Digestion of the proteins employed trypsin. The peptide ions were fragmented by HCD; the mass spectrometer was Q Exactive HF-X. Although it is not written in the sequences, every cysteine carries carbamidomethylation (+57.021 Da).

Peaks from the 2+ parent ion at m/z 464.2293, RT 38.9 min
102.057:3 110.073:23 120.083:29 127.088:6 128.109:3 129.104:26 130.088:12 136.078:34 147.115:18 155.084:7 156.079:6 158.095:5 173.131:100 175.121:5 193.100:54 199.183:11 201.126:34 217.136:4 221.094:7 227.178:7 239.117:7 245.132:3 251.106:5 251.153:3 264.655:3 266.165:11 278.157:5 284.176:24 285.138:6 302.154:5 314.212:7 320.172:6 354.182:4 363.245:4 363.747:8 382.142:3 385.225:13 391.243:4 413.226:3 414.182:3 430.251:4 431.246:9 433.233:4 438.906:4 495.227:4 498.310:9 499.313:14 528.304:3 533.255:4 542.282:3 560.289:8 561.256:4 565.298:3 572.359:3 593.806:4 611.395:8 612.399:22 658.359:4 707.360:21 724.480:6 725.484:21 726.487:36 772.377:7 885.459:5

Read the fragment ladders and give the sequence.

A precursor at m/z 464.2293 with charge 2+ means a neutral mass of 926.444 Da.

y ions: C-terminus first, starting mass water plus a proton (19.018):
y1 147.115: +128.097 = K
y2 284.176: +137.061 = H
y3 431.246: +147.070 = F
y4 560.289: +129.043 = E
y5 707.360: +147.071 = F
Step from the final y ion to the whole peptide (MH+): 220.09 = possibly G + Y (order not shown)

So far the sequence reads (220.09 Da)FEFHK, with masses in place of the unread parts.

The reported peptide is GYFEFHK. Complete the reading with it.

220.09 = GY (calculated 220.085)
The whole peptide comes to 926.429 Da, against 926.444 measured.

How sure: high
Labelled peaks: 147.115 is y1, 284.176 is y2, 431.246 is y3, 560.289 is y4, 707.360 is y5, 354.182 is y5(2+), 221.094 is b2, 129.104 is y1-18, 130.088 is y1-17, 266.165 is y2-18, 542.282 is y4-18, 193.100 is a2, 414.182 is int(EFH), 561.256 is int(FEFH), 102.057 is imm. E, 110.073 is imm. H, 120.083 is imm. F, 136.078 is imm. Y
Another precursor seems to contribute: SIILITHK/2 at m/z 462.80, with 201.126 is b2, 314.212 is b3, 385.225 is y3, 498.310 is y4, 611.395 is y5, 724.480 is y6